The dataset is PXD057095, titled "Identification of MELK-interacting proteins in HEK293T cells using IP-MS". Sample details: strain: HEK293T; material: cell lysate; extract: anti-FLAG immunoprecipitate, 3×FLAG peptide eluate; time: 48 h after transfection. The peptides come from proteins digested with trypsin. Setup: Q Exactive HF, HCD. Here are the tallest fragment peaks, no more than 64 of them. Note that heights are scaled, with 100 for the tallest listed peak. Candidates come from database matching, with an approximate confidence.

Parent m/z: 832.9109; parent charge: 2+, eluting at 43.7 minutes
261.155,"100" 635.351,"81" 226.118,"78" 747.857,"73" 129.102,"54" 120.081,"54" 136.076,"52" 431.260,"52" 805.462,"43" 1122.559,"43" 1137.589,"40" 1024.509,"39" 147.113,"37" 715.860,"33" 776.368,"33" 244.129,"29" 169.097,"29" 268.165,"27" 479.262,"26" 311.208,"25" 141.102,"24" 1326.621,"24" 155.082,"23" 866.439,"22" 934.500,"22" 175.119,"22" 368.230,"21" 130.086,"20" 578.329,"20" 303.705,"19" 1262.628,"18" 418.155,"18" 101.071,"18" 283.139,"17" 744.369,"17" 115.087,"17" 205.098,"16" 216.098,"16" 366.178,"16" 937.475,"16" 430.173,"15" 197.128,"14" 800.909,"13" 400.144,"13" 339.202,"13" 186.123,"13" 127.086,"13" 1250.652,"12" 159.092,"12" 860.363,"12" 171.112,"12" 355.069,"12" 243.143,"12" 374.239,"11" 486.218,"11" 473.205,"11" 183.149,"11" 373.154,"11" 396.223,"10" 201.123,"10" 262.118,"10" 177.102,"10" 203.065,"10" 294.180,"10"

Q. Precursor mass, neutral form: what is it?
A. It is 1663.807 Da, since (m/z − 1.00728) × 2 gives that value.

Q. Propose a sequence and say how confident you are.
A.
  IGPAGM[Oxidation]GMEGIGFGINK (confidence 99%)

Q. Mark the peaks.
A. 120.081 [Imm-F], 127.086 [GP-CO internal], 129.102 [y1-H2O], 130.086 [y1-NH3], 141.102 [PA-CO internal], 147.113 [y1], 155.082 [GP internal], 169.097 [PA internal], 171.112 [b2], 177.102 [GF-CO internal], 205.098 [GF internal], 226.118 [GPA internal], 243.143 [y2-H2O], 244.129 [y2-NH3], 261.155 [y2], 262.118 [GFG internal], 268.165 [b3], 283.139 [GPAG internal], 311.208 [a4], 339.202 [b4], 368.230 [a5], 373.154 [PAGM[Oxidation] internal], 374.239 [y3], 396.223 [b5], 430.173 [PAGM[Oxidation]G internal], 431.260 [y4], 479.262 [b6-CH4SO], 578.329 [y5], 635.351 [y6], 715.860 [y15-CH4SO 2+], 744.369 [y16-CH4SO 2+], 747.857 [y15 2+], 776.368 [y16 2+], 800.909 [prec-CH4SO 2+], 805.462 [y8], 860.363 [b9], 934.500 [y9], 1122.559 [y11], 1326.621 [y13]

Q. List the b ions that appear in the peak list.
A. b2, b3, b4, b5 and b9.

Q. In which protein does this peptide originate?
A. Heterogeneous nuclear ribonucleoprotein M (HNRNPM, P52272), residues 329 to 345.

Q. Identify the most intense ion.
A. The peak at m/z 261.155 is the ion y2, which here means the last 2 residues (NK), charge 1+.

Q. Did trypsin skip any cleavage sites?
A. No missed sites.